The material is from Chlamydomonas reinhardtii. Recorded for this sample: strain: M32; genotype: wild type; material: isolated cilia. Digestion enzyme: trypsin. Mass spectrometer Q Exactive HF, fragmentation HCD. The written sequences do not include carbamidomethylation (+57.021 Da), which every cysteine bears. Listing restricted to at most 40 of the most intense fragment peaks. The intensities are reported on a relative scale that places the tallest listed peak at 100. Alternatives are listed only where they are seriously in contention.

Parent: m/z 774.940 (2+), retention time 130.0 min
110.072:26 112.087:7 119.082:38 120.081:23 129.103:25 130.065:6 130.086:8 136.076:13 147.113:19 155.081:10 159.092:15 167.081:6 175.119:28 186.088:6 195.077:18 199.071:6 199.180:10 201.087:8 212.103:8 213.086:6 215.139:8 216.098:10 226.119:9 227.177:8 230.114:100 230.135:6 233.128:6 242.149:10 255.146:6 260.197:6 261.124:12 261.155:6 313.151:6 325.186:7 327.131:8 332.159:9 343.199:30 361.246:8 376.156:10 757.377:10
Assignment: TQLIIQNTEFTIK (good)
Modified residues: none; Calculated monoisotopic mass: 1547.8559 Da; Bond coverage: 5 of 12; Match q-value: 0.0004; Order taken from the database: T1-Q2, I4-F10
Fragment assignments:
110.072 26 ?
112.087 7 ?
119.082 38 ?
120.081 23 Imm-F
129.103 25 y1-H2O
130.065 6 ?
130.086 8 y1-NH3
136.076 13 ?
147.113 19 y1
155.081 10 ?
159.092 15 ?
167.081 6 ?
175.119 28 ?
186.088 6 ?
195.077 18 ?
199.071 6 ?
199.180 10 ?
201.087 8 ?
212.103 8 b2-H2O
213.086 6 b2-NH3
215.139 8 ?
216.098 10 ?
226.119 9 ?
227.177 8 ?
230.114 100 b2
230.135 6 ?
233.128 6 ?
242.149 10 ?
255.146 6 ?
260.197 6 y2
261.124 12 ?
261.155 6 ?
313.151 6 ?
325.186 7 b3-H2O
327.131 8 ?
332.159 9 ?
343.199 30 b3
361.246 8 y3
376.156 10 ?
757.377 10 ?